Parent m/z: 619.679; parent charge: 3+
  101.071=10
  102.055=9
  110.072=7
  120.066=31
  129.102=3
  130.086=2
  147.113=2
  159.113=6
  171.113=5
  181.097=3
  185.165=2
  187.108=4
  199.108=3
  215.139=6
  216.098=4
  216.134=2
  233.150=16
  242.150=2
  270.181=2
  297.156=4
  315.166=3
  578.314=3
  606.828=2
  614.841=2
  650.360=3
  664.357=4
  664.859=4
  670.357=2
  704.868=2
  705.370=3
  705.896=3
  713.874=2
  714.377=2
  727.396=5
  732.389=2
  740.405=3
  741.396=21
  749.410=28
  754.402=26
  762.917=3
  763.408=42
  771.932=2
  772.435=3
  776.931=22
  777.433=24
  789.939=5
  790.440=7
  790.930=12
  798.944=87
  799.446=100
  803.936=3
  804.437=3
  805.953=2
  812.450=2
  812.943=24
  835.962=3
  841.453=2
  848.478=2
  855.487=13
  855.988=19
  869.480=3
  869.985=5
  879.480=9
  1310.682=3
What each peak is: 101.071: Imm-Q, 102.055: y1-H2O, 120.066: y1, 159.113: a2, 187.108: b2, 215.139: y2-H2O, 233.150: y2, 297.156: b3-H2O, 315.166: b3, 578.314: b10++, 664.357: b12++, 664.859: b12++ M+1, 754.402: b14-H2O++, 763.408: b14++, 771.932: y14++, 772.435: y14++ M+1, 803.936: b15-H2O++, 804.437: b15-H2O++ M+1, 812.943: b15++, 835.962: y15++, 841.453: b7, 869.480: b16++, 869.985: b16++ M+1, 879.480: y16++, 1310.682: b12-NH3
Peptide: VSQLQERTGRTAPTVIT
Match probability: 99%
Formula: C78H137N25O27; Theoretical neutral mass: 1856.0116 Da; Explained intensity: 35%; Bonds covered: 9 of 16; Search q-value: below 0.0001; Protein: Phosphoglucomutase-1 (Pgm1, Q9D0F9); Protein positions: 546-562

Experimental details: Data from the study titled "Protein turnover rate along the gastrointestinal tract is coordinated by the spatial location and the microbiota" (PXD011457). Source species: Mus musculus. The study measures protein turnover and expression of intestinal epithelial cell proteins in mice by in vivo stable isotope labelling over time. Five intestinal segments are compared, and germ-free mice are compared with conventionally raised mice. Recorded for this sample: fraction: SAX fraction pH 11. Cleaved with trypsin. Spectra were acquired by HCD fragmentation.